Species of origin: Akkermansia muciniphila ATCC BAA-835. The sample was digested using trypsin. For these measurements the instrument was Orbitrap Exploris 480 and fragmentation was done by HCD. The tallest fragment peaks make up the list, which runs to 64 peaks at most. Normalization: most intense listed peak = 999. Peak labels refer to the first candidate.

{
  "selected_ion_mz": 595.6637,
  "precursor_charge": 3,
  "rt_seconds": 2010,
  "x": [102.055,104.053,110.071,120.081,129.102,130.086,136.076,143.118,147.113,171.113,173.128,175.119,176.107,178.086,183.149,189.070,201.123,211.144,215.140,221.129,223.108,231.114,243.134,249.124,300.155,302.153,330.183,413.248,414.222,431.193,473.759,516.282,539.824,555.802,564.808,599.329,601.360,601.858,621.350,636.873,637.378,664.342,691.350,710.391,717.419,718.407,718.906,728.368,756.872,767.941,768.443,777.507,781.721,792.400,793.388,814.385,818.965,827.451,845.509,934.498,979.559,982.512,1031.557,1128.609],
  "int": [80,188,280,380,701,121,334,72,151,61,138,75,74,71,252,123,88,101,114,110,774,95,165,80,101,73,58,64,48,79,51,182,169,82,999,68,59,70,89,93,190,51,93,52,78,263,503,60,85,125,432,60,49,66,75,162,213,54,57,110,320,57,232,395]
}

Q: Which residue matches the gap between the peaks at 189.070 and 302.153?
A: The two peaks differ by 113.083; this matches leucine or isoleucine (L/I), residue mass 113.084.

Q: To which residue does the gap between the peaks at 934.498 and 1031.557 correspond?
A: With a residue mass of 97.053, proline (P) matches the gap of 97.059.

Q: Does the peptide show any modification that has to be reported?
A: Negative.

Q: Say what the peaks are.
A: y1 (147.11), y8 (934.50), y9 (1031.56), y9(2+) (516.28), y10 (1128.61), y10(2+) (564.81), y11(2+) (621.35), b2 (189.07), b3 (302.15), b4 (431.19), y1-H2O (129.10), y1-NH3 (130.09), y10-H2O(2+) (555.80), GIE internal (300.16), E immonium (102.06), M immonium (104.05)

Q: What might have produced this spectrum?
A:
- MGIEILPPDVNKSMLK (almost certain, 99%)

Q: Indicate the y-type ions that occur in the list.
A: y1, y8, y9, y10 and y11.

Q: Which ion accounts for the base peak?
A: m/z 564.808 is due to y10(2+), that is, the last 10 residues (PPDVNKSMLK), charge 2+.